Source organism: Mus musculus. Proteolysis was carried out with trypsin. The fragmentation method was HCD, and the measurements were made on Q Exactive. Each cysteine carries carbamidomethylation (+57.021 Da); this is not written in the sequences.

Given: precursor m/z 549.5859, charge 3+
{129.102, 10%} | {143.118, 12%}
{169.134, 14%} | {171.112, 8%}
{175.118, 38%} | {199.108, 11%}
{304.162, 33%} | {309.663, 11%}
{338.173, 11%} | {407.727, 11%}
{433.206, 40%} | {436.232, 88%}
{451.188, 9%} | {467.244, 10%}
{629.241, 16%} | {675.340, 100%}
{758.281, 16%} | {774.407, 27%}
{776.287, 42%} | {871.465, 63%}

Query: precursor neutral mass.
The expression (m/z − 1.00728) × 3 evaluates to 1645.736 Da.

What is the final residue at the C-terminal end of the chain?
That is arginine (R).

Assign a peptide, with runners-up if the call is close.
  TPNCSSEPVK[GG]EER - secure

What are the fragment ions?
675.340: y4
436.232: y6++
871.465: y6
776.287: b7
433.206: y3
175.118: y1
304.162: y2
774.407: y5
758.281: b7-H2O
629.241: b6-H2O
199.108: b2
338.173: y4++
171.112: a2

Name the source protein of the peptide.
Retinoblastoma-like protein 1 (Rbl1, Q64701), residues 910 to 922.

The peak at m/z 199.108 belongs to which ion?
m/z 199.108 = b2; the first 2 residues (TP), charge 1+.